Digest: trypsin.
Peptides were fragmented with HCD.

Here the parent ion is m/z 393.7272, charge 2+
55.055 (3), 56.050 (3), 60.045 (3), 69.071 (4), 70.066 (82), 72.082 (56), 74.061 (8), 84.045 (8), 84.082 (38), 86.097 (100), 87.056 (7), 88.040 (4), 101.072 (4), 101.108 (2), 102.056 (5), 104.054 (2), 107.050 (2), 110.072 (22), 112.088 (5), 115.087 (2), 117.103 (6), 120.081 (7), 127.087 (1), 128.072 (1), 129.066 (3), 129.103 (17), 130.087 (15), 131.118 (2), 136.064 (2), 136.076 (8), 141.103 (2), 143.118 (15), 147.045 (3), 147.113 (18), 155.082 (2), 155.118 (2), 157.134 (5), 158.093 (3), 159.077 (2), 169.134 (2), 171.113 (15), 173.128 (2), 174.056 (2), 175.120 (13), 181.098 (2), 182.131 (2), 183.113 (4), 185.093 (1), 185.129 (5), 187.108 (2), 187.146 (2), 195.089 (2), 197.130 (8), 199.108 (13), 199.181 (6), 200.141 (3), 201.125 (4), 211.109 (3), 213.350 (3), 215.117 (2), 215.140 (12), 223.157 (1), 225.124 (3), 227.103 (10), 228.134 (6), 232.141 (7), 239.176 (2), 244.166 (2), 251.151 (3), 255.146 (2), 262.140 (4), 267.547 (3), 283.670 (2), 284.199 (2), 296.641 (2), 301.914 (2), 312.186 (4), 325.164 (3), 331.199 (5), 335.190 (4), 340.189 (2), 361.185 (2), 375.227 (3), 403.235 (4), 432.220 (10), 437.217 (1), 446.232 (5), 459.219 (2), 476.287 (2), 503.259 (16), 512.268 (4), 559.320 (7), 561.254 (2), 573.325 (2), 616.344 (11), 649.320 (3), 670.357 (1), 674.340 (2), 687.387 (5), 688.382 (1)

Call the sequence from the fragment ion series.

Precursor record: m/z 393.7272 | charge 2+ | neutral mass 785.440 Da.

y series, read from the C-terminus, starting from water plus a proton (19.018):
y1 175.120: +156.102 = R
y2 232.141: +57.021 = G
y3 361.185: +129.044 = E
y4 432.220: +71.035 = A
y5 503.259: +71.039 = A
y6 616.344: +113.085 = L/I
y7 687.387: +71.043 = A
Delta (MH+ - last y): 99.06 = V

Stepping through the b ions from the N-terminus, beginning from a proton (1.007):
b2 171.113: +170.106 = tentatively A + V, or G + L/I, order unknown
b3 284.199: +113.086 = L/I

The peptide matched here is VALAAEGR; its mass is calculated as 785.440 Da. These steps cannot tell L from I.

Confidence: very strong
Annotated peaks: imm. V (72.08); imm. E-H2O (84.05); imm. L/I (86.10); imm. E (102.06); imm. R-NH3 (112.09); a2 (143.12); y1-NH3 (158.09); b2 (171.11); y1 (175.12); y2-NH3 (215.12); y2 (232.14); b3 (284.20); y7-H2O++ (335.19); y3 (361.19); y4 (432.22); y5 (503.26); y6 (616.34); y7-NH3 (670.36); y7 (687.39)